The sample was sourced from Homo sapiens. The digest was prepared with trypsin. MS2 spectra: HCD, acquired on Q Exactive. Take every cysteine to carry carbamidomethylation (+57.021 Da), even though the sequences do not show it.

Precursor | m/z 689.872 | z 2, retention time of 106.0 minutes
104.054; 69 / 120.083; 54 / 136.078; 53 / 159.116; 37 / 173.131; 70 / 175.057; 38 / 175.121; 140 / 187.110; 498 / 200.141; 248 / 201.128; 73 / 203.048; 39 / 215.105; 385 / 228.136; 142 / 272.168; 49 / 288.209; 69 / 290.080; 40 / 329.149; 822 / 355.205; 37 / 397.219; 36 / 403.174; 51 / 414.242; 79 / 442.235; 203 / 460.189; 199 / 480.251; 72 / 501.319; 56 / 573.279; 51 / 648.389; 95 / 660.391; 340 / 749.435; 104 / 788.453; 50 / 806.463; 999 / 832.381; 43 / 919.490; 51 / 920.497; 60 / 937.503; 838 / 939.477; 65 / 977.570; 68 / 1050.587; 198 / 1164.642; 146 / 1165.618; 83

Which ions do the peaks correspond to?
806.463 = y7; 937.503 = y8; 329.149 = b3; 187.110 = a2; 215.105 = b2; 200.141 = int(NL-CO); 442.235 = b4; 1050.587 = y9; 1164.642 = y10; 228.136 = int(NL); 175.121 = y1; 749.435 = y6; 648.389 = y5; 414.242 = a4; 288.209 = y2; 104.054 = imm. M; 920.497 = y8-H2O isotope; 501.319 = y4; 120.083 = imm. F; 573.279 = b5; 919.490 = y8-H2O; 788.453 = y7-H2O

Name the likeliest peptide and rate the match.
DVNLMGTFNVIR
Confidence in the match: high